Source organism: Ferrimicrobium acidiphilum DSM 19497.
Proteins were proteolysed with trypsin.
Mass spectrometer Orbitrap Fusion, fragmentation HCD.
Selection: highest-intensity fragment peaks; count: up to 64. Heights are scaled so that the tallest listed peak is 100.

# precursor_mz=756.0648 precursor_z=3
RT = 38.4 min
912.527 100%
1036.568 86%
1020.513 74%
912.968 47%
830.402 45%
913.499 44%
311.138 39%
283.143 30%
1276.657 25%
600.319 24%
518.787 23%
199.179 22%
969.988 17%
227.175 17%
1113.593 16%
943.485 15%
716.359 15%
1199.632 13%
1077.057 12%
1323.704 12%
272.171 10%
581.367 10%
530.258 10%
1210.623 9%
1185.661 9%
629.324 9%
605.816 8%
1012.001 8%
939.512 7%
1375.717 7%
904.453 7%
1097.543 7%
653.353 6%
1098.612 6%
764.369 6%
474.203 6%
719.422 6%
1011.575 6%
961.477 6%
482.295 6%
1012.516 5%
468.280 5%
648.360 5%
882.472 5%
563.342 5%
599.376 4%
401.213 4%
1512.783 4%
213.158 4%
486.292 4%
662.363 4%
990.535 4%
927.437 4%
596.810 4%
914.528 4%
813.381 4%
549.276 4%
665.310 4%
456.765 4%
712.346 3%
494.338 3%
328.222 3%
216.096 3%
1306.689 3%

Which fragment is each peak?
ion	m/z
a(2)	199.179
internal-TN	216.096
b(2)	227.175
y(2)	272.171
b(3)	328.222
y(3)	401.213
y(4)	530.258
internal-PSQHV	549.276
b(11)-H2O²⁺	596.810
b(11)²⁺	605.816
y(5)	629.324
b(12)-H2O²⁺	653.353
b(12)²⁺	662.363
internal-PSQHVY	712.346
y(6)	716.359
y(7)-NH3	813.381
y(7)	830.402
y(16)-NH3²⁺	904.453
y(16)²⁺	912.968
y(8)	943.485
y(17)-NH3²⁺	961.477
y(17)²⁺	969.988
b(9)	990.535
y(18)-NH3²⁺	1012.001
y(18)²⁺	1020.513
y(19)²⁺	1077.057
y(10)	1113.593
b(11)	1210.623
y(11)	1276.657
b(12)-NH3	1306.689
b(12)	1323.704
y(12)	1375.717
y(13)	1512.783

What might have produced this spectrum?
* ILTNPSQHVYGLINSVQ[+0.9840]EPR (99%)

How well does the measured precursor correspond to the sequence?
theoretical_mz=756.0657; error=-1.2 ppm.